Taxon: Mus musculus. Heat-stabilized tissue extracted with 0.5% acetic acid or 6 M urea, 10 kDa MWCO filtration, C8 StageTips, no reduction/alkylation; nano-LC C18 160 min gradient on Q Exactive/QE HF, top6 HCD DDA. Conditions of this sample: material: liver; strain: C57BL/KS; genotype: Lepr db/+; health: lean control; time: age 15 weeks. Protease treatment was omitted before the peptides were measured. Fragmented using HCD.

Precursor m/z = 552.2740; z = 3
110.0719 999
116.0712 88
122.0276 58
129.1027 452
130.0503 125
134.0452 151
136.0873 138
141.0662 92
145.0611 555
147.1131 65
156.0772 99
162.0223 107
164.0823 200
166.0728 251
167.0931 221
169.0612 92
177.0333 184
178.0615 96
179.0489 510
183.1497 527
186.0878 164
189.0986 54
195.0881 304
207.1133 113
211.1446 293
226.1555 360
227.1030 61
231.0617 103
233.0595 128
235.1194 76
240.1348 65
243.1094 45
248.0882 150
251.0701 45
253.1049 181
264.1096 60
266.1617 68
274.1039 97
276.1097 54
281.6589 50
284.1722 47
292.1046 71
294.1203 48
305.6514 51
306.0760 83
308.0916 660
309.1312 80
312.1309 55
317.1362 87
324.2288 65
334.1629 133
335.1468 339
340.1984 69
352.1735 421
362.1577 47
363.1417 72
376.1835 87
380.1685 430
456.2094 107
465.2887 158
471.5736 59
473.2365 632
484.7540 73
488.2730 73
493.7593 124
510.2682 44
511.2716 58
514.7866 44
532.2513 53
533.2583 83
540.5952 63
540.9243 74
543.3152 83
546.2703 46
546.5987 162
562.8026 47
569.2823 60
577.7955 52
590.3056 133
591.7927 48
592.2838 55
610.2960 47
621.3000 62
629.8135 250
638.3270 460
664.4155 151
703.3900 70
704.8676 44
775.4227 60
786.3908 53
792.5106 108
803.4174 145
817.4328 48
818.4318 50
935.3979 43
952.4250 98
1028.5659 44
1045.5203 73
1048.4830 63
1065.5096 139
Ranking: {"ANGHPILNNNHPKND": 0.99}
Formula: C69H107N25O23
Monoisotopic mass: 1653.7972 Da
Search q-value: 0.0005
Source protein: Ceramide synthase 2 (Cers2, Q924Z4)
Location: 366-380
Organism: Mus musculus
Ions assigned:
134.0452 → y1 +D
248.0882 → y2 +N
376.1835 → y3 +K
473.2365 → y4 +P
610.2960 → y5 +H
305.6514 → y5++
952.4250 → y8 +NNN
1065.5096 → y9 +L
533.2583 → y9++
638.3270 → y11++ +PI
471.5736 → y12+++ +H
186.0878 → b2 +AN
243.1094 → b3 +G
380.1685 → b4 +H
590.3056 → b6 +PI
703.3900 → b7 +L
817.4328 → b8 +N
1045.5203 → b10 +NN
591.7927 → b11++ +H
231.0617 → y2-NH3
456.2094 → y4-NH3
592.2838 → y5-H2O
935.3979 → y8-NH3
1048.4830 → y9-NH3
629.8135 → y11-NH3++
169.0612 → b2-NH3
362.1577 → b4-H2O
363.1417 → b4-NH3
352.1735 → a4
546.2703 → prec-H2O+++
546.5987 → prec-NH3+++
309.1312 → int(NGH)
324.2288 → int(PIL)
340.1984 → int(PKN)
110.0719 → immonium H
818.4318 → b8 iso1